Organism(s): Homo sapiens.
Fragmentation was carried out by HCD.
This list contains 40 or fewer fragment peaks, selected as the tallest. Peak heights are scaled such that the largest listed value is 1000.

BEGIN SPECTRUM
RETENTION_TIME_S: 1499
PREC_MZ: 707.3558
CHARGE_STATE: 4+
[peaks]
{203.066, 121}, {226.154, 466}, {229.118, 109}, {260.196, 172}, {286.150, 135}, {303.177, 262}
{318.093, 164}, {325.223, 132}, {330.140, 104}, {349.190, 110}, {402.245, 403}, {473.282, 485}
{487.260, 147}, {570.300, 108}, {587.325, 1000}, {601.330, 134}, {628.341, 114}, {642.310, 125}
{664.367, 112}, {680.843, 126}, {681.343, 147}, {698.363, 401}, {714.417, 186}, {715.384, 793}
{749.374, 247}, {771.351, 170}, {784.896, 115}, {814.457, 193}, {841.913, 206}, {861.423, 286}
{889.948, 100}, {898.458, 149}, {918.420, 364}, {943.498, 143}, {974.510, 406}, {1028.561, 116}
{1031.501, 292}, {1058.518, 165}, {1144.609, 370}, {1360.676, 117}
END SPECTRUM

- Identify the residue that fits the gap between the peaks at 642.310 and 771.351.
  The gap comes to 129.041. The residue that fits is glutamate (E), residue mass 129.043.

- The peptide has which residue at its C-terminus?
  It is arginine (R).

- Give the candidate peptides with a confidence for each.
  SDDPKVEFLLNAHSSKDEVQNAVQR 99%

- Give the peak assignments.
  - 203.066: b2
- 226.154: int(PK)
- 229.118: int(VE)
- 286.150: y2-NH3
- 303.177: y2
- 318.093: b3
- 325.223: int(PKV)
- 402.245: y3
- 473.282: y4
- 570.300: y5-NH3
- 587.325: y5
- 601.330: int(PKVEF)
- 642.310: b6
- 680.843: y12²⁺
- 681.343: y12²⁺ iso1
- 698.363: y6-NH3
- 714.417: int(PKVEFL)
- 715.384: y6
- 749.374: y13²⁺
- 771.351: b7
- 784.896: y14²⁺
- 814.457: y7
- 841.913: y15²⁺
- 889.948: y16-NH3²⁺
- 898.458: y16²⁺
- 918.420: b8
- 943.498: y8
- 1031.501: b9
- 1058.518: y9
- 1360.676: y12

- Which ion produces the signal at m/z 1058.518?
  The annotation at m/z 1058.518 is y9, which stands for the last 9 residues (DEVQNAVQR), charge 1+.

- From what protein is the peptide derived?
  Collagen alpha-3(VI) chain (COL6A3, P12111), residues 1277 to 1301.